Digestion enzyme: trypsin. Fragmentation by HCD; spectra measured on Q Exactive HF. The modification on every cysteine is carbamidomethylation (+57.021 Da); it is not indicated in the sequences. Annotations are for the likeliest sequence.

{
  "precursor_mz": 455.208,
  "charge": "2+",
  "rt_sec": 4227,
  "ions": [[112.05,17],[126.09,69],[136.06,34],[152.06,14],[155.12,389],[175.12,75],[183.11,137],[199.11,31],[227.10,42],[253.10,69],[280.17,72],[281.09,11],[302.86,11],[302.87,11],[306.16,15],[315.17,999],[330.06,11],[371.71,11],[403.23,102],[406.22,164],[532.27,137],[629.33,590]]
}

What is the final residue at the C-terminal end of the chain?
Arginine (R).

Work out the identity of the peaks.
175.12 [y1 +R]; 403.23 [y3 +LD]; 532.27 [y4 +E]; 629.33 [y5 +P]; 315.17 [y5^2+]; 371.71 [y6^2+ +L]; 281.09 [b2 +S[Phospho]L]; 306.16 [y5-H2O^2+]; 183.11 [b2-H3PO4]; 280.17 [b3-H3PO4]; 253.10 [a2]; 406.22 [parent-H3PO4^2+]; 199.11 [internal PE-CO]; 227.10 [internal PE]

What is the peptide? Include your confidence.
S[Phospho]LPELDR [confident]

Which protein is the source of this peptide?
Band 4.1-like protein 1 (EPB41L1, Q9H4G0), residues 639 to 645.

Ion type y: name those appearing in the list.
y1, y3, y4, y5 and y6.